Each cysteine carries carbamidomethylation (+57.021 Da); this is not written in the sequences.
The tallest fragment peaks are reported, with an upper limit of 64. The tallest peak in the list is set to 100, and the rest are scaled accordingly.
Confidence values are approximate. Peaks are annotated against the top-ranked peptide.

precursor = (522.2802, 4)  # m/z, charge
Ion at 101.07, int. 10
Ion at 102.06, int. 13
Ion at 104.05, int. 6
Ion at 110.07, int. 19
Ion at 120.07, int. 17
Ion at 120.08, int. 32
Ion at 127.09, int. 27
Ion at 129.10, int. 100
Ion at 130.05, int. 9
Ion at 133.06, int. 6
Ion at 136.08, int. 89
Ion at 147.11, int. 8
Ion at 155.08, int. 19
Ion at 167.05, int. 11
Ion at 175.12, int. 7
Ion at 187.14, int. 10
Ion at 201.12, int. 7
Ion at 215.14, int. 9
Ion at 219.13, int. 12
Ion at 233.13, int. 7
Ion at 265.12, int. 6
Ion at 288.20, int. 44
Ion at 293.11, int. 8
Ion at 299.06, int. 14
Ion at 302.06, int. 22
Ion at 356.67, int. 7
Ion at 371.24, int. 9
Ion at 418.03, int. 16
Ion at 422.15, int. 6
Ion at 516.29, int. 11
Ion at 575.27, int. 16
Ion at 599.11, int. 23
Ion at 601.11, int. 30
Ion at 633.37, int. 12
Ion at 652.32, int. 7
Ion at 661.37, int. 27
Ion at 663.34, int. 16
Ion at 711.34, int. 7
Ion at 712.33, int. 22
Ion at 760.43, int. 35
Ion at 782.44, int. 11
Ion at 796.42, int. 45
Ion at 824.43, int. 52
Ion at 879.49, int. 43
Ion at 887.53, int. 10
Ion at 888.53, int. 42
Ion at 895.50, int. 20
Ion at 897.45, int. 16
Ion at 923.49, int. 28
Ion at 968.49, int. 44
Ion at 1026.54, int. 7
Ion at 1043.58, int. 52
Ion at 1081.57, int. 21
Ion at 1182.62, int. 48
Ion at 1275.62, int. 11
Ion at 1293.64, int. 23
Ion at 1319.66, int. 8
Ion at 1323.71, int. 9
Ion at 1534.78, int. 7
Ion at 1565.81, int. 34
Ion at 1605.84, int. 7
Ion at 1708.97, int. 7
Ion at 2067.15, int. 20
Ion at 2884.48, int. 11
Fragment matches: 136.08 -> immonium Y | 1182.62 -> y11 | 288.20 -> y2 | 968.49 -> y9 | 1293.64 -> y12-NH3 | 712.33 -> y6 | 1081.57 -> y10 | 110.07 -> immonium H | 663.34 -> b5 | 897.45 -> y8 | 575.27 -> y5 | 102.06 -> immonium E | 516.29 -> b4-H2O | 175.12 -> y1 | 1534.78 -> y14-H2O | 356.67 -> y6²⁺ | 422.15 -> int YEE
Possible sequences:
1. IKYEELQTLAGKHGDDLR [0.99]
Matched intensity: 31%
Protein match: Keratin, type II cytoskeletal 8 (Krt8, P11679)
Position in protein: 290-307
Neutral mass: 2085.092 Da
Residues the ladder does not order: I1-E5, L6-Q7, G11-K12, G14-D16

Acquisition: The sample was obtained from Mus musculus. Prep note: protease digestion skipped. The mass spectrometer used for acquisition was Q Exactive.